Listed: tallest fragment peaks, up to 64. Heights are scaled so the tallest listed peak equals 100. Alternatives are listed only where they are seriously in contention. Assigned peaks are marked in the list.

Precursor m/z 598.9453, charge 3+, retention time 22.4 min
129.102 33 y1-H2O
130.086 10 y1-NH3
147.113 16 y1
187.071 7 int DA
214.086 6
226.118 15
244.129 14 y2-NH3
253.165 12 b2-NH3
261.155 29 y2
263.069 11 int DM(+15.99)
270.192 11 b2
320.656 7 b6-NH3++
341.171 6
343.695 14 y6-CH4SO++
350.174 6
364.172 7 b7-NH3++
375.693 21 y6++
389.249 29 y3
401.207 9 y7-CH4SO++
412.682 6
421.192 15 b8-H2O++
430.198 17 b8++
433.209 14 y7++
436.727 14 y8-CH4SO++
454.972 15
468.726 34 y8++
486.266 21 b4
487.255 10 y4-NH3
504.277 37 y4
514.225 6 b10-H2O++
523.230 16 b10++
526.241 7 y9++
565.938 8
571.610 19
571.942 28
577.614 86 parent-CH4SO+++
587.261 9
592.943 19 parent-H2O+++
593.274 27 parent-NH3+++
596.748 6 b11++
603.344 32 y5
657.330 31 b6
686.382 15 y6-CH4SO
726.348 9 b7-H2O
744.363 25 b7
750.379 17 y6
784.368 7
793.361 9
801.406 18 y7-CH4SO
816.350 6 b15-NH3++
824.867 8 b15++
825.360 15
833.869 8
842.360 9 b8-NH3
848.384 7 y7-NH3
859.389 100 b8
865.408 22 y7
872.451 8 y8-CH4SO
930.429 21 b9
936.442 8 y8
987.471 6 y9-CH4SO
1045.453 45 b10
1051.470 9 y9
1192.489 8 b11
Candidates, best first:
#1 LRSENGSDADM(+15.99)VDKNK	secure, 99%
Modified residues: oxidation on M11; Precursor mass error: -4.1 ppm; Matched intensity: 86%; Bonds covered: 12 of 15; Protein match: Zinc finger matrin-type protein 4 (ZMAT4, Q9H898); Location: 60-75; Organism: Homo sapiens; Order taken from the database: L1-R2, S3-E4, N5-G6

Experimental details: Sample: Homo sapiens. For digestion, trypsin was used. Ions fragmented via HCD.